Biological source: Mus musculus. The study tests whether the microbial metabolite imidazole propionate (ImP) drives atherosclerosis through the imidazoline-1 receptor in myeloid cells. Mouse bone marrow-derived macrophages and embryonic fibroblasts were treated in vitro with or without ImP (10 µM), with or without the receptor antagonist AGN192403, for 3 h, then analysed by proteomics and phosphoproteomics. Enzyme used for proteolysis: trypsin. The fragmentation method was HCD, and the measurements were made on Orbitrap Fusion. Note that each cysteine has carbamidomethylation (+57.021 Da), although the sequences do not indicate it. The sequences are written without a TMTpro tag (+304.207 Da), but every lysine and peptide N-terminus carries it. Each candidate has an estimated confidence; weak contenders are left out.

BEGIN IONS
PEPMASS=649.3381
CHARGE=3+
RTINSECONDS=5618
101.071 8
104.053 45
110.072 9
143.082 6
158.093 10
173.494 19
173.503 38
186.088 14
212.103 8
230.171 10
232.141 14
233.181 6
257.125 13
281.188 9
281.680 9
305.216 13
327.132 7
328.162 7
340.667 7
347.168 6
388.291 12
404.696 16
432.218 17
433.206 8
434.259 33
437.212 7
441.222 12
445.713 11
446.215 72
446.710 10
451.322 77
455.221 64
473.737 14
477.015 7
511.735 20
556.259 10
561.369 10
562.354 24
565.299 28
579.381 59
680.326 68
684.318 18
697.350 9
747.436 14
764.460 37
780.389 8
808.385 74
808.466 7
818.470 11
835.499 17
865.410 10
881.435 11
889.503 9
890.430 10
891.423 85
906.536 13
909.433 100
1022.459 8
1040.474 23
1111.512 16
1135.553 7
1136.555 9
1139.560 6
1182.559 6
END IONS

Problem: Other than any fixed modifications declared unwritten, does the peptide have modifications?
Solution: No, there is none to report.

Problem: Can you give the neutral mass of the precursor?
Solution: Neutral mass = 3 × (m/z − 1.00728) = 1944.992 Da.

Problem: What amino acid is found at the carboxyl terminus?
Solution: Lysine, i.e. K.

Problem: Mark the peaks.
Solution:
451.322: y1+
579.381: y2+
764.460: y4+
835.499: y5+
906.536: y6+
434.259: b1+
565.299: b2+
680.326: b3+
808.385: b4+
909.433: b5+
1040.474: b6+
1111.512: b7+
1182.559: b8+
561.369: y2-H2O+
562.354: y2-NH3+
281.680: y2-NH3++
747.436: y4-NH3+
818.470: y5-NH3+
889.503: y6-NH3+
891.423: b5-H2O+
1022.459: b6-H2O+
780.389: a4+
881.435: a5+
143.082: internal AA
158.093: internal AN-CO
186.088: internal AN
257.125: internal AAN
328.162: internal AANA
101.071: Q immonium
104.053: M immonium
305.216: cleaved tag

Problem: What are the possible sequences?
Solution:
1) EMDQTMAANAQK: 0.99